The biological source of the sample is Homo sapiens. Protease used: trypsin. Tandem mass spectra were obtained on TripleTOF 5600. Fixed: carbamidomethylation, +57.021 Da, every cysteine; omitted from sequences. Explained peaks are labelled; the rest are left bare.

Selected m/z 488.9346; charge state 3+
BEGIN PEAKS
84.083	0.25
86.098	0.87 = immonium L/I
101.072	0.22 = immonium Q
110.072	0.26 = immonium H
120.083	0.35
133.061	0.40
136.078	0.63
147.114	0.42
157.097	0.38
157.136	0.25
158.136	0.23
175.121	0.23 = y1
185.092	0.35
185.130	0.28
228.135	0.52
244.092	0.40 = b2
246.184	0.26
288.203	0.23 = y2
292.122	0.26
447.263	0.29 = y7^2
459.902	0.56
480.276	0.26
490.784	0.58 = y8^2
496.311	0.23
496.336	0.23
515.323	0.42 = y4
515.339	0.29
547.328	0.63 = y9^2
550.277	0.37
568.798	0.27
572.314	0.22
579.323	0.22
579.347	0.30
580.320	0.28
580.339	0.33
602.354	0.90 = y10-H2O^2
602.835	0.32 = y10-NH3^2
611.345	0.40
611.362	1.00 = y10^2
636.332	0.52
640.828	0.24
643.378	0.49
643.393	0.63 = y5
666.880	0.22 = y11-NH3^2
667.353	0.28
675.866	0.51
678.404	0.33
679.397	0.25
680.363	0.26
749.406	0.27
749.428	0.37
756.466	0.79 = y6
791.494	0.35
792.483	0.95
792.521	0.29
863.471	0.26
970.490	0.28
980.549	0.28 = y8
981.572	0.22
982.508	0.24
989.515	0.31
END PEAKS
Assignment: DQQLSHLQNLIR (confidence 99%)
Molecular formula: C62H105N21O20; Monoisotopic mass: 1463.7845 Da; Error: -1.7 ppm; Bond coverage: 9 of 11; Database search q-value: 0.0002; Protein's organism: Homo sapiens; Observed mass: 1463.782 Da; Residues the ladder does not order: D1-Q2, N9-L10